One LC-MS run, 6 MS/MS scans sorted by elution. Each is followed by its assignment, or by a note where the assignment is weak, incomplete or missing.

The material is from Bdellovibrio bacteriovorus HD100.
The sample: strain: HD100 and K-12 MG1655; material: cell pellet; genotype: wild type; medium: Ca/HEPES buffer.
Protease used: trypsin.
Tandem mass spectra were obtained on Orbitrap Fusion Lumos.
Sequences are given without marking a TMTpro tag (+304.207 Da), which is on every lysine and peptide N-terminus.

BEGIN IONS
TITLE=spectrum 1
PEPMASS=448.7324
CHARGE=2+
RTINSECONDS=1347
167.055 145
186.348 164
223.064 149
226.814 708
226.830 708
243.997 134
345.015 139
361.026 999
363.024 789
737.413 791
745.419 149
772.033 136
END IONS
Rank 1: unassigned

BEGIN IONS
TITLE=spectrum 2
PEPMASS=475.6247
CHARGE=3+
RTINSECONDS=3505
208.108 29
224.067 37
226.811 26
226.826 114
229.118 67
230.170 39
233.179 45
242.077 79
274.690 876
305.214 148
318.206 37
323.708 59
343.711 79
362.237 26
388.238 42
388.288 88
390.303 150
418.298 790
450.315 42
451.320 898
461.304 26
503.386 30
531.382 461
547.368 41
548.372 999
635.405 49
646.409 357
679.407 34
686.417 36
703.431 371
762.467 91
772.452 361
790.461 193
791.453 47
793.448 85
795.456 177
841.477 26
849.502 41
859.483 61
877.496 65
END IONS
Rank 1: LLDGSSPK - 0.99
Modified residues: only the fixed ones; Chemical formula: C51[13C]14H111N11[15N]4O19
Fragment matches: 229.12 internal LD; 274.69 y2^2; 305.21 intact tag; 318.21 y3^2; 390.30 a1; 418.30 b1; 451.32 y1; 503.39 a2; 531.38 b2; 548.37 y2; 635.41 y3; 646.41 b3; 703.43 b4; 762.47 a5; 772.45 b5-18; 790.46 b5; 849.50 a6; 859.48 b6-18; 877.50 b6

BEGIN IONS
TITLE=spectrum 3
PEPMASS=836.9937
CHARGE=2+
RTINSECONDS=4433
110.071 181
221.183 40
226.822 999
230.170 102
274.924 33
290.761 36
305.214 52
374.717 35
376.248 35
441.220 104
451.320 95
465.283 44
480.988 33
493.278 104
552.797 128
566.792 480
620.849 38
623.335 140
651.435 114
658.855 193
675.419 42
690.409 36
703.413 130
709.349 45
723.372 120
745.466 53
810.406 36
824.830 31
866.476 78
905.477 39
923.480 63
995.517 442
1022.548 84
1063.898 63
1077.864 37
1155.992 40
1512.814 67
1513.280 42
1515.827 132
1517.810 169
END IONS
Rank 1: SMGETLVSLK - 0.90
Modified residues: only the fixed ones; Chemical formula: C61[13C]14H131N13[15N]4O22S
Fragment matches: 305.21 intact tag; 451.32 y1; 651.44 y3; 709.35 b4; 905.48 b6-18; 923.48 b6; 1022.55 b7

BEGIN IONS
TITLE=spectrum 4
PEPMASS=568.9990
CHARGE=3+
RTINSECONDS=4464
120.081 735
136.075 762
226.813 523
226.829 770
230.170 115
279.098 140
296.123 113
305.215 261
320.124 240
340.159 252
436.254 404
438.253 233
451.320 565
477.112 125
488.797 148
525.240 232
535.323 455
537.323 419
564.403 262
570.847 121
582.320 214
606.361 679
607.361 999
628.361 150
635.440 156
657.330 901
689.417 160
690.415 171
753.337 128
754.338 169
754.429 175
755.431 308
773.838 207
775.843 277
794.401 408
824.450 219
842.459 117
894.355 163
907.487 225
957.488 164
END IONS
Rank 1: NYPDIYALK - 0.99
Modified residues: only the fixed ones; Chemical formula: C68[13C]14H127N13[15N]4O21
Fragment matches: 136.08 Y immonium; 305.22 intact tag; 451.32 y1; 564.40 y2; 582.32 b2; 635.44 y3; 794.40 b4; 907.49 b5

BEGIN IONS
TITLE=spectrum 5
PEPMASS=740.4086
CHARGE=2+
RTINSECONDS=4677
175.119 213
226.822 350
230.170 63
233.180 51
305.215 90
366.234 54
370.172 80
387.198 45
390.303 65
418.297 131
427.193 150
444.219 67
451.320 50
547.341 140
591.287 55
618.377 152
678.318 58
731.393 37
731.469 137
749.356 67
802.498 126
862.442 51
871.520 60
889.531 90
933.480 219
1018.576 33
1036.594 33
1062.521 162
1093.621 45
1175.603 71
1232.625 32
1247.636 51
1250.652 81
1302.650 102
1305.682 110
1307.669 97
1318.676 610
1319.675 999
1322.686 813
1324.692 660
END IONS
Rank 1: LEALASFGPDR - 0.99
Modified residues: only the fixed ones; Chemical formula: C60[13C]7H107N15[15N]2O20
Fragment matches: 175.12 y1; 305.22 intact tag; 370.17 y3-17; 387.20 y3; 390.30 a1; 418.30 b1; 427.19 y4-17; 444.22 y4; 547.34 b2; 591.29 y5; 618.38 b3; 678.32 y6; 749.36 y7; 802.50 b5; 862.44 y8; 871.52 b6-18; 889.53 b6; 933.48 y9; 1036.59 b7; 1062.52 y10; 1093.62 b8

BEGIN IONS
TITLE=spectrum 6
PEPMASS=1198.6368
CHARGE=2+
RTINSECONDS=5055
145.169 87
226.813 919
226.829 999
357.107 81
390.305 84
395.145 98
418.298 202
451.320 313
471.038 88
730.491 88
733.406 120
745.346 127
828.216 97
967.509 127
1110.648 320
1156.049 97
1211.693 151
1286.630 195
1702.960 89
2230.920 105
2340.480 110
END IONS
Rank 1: IDAESFSMTPTFNSLK - 0.90
Modified residues: only the fixed ones; Chemical formula: C95[13C]14H172N20[15N]4O33S
Fragment matches: 390.31 a1; 418.30 b1; 451.32 y1; 733.41 b4; 967.51 b6; 1110.65 y7; 1211.69 y8; 1286.63 b9